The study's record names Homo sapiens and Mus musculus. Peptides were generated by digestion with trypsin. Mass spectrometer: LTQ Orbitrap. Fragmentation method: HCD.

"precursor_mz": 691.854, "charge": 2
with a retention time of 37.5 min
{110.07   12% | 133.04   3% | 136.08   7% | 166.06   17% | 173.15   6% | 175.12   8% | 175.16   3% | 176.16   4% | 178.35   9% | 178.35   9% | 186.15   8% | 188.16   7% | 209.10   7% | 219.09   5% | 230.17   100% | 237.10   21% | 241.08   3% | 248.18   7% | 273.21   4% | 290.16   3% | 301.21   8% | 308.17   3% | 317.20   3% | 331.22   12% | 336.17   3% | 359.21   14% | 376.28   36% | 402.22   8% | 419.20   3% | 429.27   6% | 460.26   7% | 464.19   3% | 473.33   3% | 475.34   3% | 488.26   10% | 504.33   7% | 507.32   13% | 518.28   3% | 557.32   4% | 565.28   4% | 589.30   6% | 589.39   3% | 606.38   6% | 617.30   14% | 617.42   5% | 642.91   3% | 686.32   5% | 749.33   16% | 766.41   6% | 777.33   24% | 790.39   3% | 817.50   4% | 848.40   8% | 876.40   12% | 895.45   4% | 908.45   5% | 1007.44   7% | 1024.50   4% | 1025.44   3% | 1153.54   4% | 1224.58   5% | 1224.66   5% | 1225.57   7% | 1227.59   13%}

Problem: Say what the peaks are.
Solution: 376.28: y1 +K(+229.16) | 507.32: y2 +M | 606.38: y3 +V | 766.41: y4 +C(+57.02) | 895.45: y5 +E | 1024.50: y6 +E | 359.21: b1 +(+229.16)-E | 488.26: b2 +E | 617.30: b3 +E | 777.33: b4 +C(+57.02) | 876.40: b5 +V | 1007.44: b6 +M | 331.22: a1 | 460.26: a2 | 589.30: a3 | 749.33: a4 | 848.40: a5 | 133.04: immonium C(cam) | 230.17: cleaved tag

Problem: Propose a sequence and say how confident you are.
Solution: (+229.16)-EEEC(+57.02)VMK(+229.16)
P(correct): 0.99

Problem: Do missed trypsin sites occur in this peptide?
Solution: The peptide contains none.